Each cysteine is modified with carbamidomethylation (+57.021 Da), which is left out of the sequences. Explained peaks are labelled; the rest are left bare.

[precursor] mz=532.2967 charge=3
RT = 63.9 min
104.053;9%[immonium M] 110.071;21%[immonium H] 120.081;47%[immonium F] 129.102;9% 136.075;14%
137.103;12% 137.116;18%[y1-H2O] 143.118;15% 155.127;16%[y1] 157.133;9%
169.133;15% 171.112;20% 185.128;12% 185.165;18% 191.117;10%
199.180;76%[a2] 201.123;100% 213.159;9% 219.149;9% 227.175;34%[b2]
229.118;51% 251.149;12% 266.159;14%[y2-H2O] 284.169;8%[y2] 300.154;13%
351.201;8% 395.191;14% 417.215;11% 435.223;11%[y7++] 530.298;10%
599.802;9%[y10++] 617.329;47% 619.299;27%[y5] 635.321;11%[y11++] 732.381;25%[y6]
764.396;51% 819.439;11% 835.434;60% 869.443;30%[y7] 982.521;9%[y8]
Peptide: ILVATDIHLGFMEK[Label:13C(6)15N(2)] (confidence 99%)
Calculated mass: 1593.8680 Da | Intensity explained: 40% | Bonds covered: 9 of 13 | Protein match: Double-strand break repair protein MRE11 (MRE11, P49959) | Organism: Homo sapiens

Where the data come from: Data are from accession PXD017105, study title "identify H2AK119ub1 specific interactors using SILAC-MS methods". This sample is of Homo sapiens origin. The sample: strain: HEK293T; material: nuclear extract pull-down; extract: mononucleosome pull-down, in-gel digest; bait: H2AK119ub1 mononucleosome and unmodified H2A mononucleosome mixed. The protease here was trypsin. Fragmentation was carried out by HCD, with Q Exactive as the instrument.